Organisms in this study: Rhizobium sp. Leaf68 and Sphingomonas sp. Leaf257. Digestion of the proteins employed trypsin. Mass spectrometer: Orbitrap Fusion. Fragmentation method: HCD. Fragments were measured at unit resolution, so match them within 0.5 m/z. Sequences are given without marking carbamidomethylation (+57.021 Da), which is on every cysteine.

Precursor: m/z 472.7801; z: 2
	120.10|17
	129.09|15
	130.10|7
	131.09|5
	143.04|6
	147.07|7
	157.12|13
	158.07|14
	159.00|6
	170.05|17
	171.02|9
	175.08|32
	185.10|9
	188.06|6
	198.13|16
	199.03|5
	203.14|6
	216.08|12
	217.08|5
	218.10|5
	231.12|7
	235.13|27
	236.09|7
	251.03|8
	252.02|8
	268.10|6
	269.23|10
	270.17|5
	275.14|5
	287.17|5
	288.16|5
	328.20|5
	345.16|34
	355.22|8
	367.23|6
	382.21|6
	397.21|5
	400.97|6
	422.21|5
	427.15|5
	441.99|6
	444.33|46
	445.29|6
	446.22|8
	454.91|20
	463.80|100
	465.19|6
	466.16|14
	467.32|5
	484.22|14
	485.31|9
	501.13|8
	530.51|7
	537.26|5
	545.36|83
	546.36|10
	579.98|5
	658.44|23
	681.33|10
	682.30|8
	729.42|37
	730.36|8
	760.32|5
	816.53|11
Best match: QSALTVGIR
Certainty: 0.99
Elemental formula: C40H73N13O13; Monoisotopic mass: 943.5451 Da; Precursor mass error: +0.6 ppm; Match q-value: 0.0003; Measured neutral mass: 943.546 Da
Annotation:
mz,ion
157.12,y1-H2O
158.07,y1-NH3
175.08,y1
188.06,a2
198.13,b2-H2O
216.08,b2
269.23,b3-H2O
287.17,b3
288.16,y2
328.20,y3-NH3
345.16,y3
382.21,b4-H2O
444.33,y4
445.29,y4 13C
463.80,p-H2O^2
484.22,b5-NH3
545.36,y5
546.36,y5 13C
658.44,y6
729.42,y7
730.36,y7 13C
816.53,y8